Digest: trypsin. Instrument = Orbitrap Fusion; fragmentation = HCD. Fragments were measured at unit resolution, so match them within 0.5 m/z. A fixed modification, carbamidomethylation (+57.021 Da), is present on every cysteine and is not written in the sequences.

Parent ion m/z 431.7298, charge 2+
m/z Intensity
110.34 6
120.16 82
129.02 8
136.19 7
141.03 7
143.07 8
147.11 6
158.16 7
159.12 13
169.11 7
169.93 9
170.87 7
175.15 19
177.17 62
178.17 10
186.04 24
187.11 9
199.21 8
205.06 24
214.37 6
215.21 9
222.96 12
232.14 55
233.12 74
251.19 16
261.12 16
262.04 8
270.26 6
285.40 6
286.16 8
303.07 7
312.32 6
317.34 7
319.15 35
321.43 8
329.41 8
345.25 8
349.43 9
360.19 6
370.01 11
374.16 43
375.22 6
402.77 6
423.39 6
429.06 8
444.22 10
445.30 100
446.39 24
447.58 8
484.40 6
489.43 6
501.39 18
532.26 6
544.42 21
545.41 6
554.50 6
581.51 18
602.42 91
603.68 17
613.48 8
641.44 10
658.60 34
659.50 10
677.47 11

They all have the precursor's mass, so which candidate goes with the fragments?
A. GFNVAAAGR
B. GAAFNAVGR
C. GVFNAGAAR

Answer A: GFNVAAAGR. The matched b and y ions number 13 for A, 5 for B and 7 for C.

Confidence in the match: very strong
Peak identities: y1 = 175.15, y2 = 232.14, y3 = 303.07, y4 = 374.16, y5 = 445.30, y6 = 544.42, b2 = 205.06, b3 = 319.15, y1-NH3 = 158.16, y3-NH3 = 286.16, a2 = 177.17, a6 = 532.26, imm. F = 120.16, y4+i = 375.22, y5+i = 446.39, y6+i = 545.41